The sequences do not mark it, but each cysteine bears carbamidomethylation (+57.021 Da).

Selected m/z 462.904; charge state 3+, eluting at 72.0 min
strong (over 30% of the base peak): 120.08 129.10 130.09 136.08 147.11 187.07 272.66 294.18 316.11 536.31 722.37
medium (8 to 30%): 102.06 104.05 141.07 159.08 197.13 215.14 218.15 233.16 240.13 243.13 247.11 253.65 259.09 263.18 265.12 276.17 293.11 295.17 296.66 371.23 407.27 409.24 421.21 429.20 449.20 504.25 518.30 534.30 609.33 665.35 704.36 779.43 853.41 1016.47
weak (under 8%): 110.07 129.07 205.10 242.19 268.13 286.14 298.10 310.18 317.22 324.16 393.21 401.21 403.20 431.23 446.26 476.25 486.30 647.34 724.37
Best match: IKEYMGEEIFK
Probability: 0.99
Modified residues: none
Formula: C64H99N13O19S
Calculated mass: 1385.6901 Da
Matched intensity: 70%
Bonds covered: 8 of 10
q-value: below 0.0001
Assignments: y1 = 147.11, y2 = 294.18, y3 = 407.27, y4 = 536.31, y6 = 722.37, y7 = 853.41, y8 = 1016.47, b2 = 242.19, b3 = 371.23, b4 = 534.30, y1-H2O = 129.10, y1-NH3 = 130.09, y2-H2O = 276.17, y4-H2O = 518.30, y5-H2O = 647.34, y6-H2O = 704.36, int(GE-CO) = 159.08, int(GE) = 187.07, int(EI-CO) = 215.14, int(EI) = 243.13, int(EE) = 259.09, int(EY-CO) = 265.12, int(EY) = 293.11, int(GEE-H2O) = 298.10, int(GEE) = 316.11, int(KEY-H2O) = 403.20, int(KEY) = 421.21, int(GEEI) = 429.20, E immonium = 102.06, M immonium = 104.05, F immonium = 120.08, Y immonium = 136.08

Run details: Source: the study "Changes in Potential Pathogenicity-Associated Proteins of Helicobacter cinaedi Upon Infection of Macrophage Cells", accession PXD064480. Taxonomy: Helicobacter cinaedi CCUG 18818 = ATCC BAA-847. The sample: strain: ATCC BAA-847. Digested with trypsin. Spectra from Q Exactive HF.